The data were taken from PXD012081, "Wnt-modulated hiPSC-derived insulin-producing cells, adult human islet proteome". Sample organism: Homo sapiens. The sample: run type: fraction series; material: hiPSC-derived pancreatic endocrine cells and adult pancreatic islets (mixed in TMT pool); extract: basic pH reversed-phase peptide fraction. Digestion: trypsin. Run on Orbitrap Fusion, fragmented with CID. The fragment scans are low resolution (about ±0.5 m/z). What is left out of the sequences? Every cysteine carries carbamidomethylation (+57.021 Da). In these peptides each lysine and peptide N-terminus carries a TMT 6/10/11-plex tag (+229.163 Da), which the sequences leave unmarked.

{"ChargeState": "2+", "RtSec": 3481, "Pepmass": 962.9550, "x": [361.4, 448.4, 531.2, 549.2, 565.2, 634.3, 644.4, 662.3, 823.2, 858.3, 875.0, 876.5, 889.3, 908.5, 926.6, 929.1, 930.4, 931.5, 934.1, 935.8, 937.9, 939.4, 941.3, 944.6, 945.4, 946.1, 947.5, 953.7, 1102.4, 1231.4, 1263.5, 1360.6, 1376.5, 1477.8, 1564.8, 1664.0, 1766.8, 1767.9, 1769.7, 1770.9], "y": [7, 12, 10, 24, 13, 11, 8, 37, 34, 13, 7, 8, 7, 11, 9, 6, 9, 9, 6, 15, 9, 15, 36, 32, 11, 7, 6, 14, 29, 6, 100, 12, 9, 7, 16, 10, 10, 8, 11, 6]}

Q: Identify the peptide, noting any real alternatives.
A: MSTLPVEDEESSESR
ID confidence: secure, 99%
Other candidates: none close

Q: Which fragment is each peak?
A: 361.4 is b1; 448.4 is b2; 531.2 is b3-H2O; 549.2 is b3; 565.2 is y5; 634.3 is a4; 644.4 is b4-H2O; 662.3 is b4; 823.2 is y7; 858.3 is b6; 953.7 is p-H2O^2; 1102.4 is b8; 1231.4 is b9; 1263.5 is y11; 1360.6 is b10; 1376.5 is y12; 1477.8 is y13; 1564.8 is y14; 1664.0 is b13